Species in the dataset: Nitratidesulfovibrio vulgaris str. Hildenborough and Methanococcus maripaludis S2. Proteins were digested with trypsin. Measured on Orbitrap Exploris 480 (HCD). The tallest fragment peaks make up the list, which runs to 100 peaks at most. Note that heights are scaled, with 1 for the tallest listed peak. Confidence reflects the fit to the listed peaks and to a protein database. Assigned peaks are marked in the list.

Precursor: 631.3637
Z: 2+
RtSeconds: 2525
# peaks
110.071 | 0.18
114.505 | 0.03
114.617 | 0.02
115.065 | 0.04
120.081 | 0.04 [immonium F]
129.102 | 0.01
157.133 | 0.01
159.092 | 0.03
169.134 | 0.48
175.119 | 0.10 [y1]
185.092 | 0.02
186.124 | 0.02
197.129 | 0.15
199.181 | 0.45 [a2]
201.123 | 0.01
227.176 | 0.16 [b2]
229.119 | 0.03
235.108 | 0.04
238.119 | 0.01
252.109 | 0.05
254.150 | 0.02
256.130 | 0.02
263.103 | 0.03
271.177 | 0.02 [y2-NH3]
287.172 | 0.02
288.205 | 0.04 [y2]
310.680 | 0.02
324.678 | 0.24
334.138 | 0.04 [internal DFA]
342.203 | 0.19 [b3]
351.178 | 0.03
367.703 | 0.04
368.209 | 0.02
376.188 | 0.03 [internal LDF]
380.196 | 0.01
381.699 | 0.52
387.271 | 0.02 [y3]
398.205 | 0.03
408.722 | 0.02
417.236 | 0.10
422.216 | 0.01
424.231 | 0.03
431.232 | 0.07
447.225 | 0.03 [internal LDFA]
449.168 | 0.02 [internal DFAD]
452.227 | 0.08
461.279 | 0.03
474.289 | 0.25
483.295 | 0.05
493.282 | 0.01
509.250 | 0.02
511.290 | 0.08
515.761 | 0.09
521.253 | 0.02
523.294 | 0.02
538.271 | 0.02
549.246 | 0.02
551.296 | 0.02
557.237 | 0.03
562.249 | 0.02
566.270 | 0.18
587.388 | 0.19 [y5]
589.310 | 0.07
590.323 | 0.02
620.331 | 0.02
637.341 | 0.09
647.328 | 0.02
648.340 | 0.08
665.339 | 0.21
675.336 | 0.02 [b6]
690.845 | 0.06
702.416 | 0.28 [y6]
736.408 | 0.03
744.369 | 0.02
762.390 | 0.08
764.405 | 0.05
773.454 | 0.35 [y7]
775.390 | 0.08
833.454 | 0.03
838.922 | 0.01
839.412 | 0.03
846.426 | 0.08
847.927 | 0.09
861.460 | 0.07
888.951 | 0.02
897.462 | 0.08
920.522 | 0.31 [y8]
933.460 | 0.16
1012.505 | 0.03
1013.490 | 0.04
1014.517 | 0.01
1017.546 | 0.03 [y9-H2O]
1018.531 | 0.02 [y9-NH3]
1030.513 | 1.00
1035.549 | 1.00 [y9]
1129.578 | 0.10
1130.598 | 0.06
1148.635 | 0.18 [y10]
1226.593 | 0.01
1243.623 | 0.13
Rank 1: ILDFADISVLR
Certainty: 99%
Runners-up: none
Mods: none
Molecular formula: C58H96N14O17
Monoisotopic mass: 1260.7078 Da
Precursor error: +4.0 ppm
Intensity explained: 37%
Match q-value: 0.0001
Protein: Hydroxyethylthiazole kinase (thiM, Q6LY53)
Species: Methanococcus maripaludis
Measured neutral mass: 1260.713 Da
Order not fixed by the main ion series: I7-S8